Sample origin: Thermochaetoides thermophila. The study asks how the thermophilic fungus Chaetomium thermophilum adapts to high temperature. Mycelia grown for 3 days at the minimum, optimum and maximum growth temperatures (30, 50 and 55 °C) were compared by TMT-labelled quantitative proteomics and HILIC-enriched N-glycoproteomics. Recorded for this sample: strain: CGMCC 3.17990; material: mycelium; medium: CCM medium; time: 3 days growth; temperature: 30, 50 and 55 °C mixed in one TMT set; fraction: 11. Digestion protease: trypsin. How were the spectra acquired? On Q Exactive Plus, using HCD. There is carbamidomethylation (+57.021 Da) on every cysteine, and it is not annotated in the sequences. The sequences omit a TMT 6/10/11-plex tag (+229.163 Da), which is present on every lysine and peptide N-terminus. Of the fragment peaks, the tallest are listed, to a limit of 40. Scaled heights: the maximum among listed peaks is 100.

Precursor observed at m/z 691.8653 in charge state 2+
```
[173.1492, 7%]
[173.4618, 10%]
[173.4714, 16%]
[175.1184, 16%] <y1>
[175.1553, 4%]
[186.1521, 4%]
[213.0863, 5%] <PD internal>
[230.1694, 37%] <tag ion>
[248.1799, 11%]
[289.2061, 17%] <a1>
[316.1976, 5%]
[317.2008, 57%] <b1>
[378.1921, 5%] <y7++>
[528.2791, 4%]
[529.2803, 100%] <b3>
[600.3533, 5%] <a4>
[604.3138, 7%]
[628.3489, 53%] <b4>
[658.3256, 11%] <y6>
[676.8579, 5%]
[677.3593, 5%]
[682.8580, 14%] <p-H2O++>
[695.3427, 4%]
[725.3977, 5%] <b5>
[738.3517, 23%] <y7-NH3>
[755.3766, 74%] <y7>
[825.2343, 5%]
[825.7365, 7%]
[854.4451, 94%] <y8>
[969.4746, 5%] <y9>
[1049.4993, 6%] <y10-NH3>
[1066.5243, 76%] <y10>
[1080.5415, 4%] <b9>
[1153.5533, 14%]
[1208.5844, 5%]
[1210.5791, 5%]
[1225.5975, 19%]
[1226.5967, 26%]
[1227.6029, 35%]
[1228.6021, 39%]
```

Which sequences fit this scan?
  SPDVPPGSNQR (99%)

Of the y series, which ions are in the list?
y1, y6, y7, y8, y9 and y10.

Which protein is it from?
laccase (CTHT_0020300, G0S3A5, Chaetomium thermophilum), residues 481 to 491.

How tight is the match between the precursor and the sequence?
By calculation the m/z is 691.8649, which means an error of +0.6 ppm.